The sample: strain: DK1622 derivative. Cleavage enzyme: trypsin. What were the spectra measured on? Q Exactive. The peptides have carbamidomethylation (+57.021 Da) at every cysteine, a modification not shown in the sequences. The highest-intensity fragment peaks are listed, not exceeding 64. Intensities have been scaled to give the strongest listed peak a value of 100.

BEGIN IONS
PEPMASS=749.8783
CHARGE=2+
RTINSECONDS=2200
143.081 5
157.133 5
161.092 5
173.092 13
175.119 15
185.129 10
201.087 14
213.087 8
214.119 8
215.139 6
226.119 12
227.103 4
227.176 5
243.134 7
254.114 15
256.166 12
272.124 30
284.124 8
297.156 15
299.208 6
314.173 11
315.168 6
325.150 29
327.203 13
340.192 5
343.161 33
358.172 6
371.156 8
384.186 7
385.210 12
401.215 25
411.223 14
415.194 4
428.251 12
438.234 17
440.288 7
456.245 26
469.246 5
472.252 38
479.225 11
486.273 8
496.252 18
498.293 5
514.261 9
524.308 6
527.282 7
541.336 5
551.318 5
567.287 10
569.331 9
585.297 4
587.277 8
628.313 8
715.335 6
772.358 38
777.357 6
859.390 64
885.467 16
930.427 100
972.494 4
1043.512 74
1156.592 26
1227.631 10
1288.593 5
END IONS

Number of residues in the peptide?
It has 15 residues.

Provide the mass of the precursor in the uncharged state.
1497.742 Da, obtained as 2 × (m/z − 1.00728).

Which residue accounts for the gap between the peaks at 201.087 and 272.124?
Observed 71.037, residue mass 71.037, matched to alanine (A).

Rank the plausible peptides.
EAAALLASGQDAPER, probability 99%

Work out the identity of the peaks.
175.119 -> y1, 401.215 -> y3, 472.252 -> y4, 587.277 -> y5, 715.335 -> y6, 772.358 -> y7, 859.390 -> y8, 930.427 -> y9, 1043.512 -> y10, 1156.592 -> y11, 1227.631 -> y12, 201.087 -> b2, 272.124 -> b3, 343.161 -> b4, 456.245 -> b5, 569.331 -> b6, 384.186 -> y3-NH3, 254.114 -> b3-H2O, 325.150 -> b4-H2O, 438.234 -> b5-H2O, 551.318 -> b6-H2O, 173.092 -> a2, 315.168 -> a4, 428.251 -> a5, 541.336 -> a6, 143.081 -> internal AA, 157.133 -> internal AL-CO, 185.129 -> internal AL, 214.119 -> internal AAA, 227.103 -> internal PE, 227.176 -> internal LL, 256.166 -> internal AAL, 284.124 -> internal DAP, 327.203 -> internal AAAL

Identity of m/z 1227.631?
m/z 1227.631, ion y12, the last 12 residues (ALLASGQDAPER), charge 1+.

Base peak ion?
Assignment for m/z 930.427: y9, i.e. the last 9 residues (ASGQDAPER), charge 1+.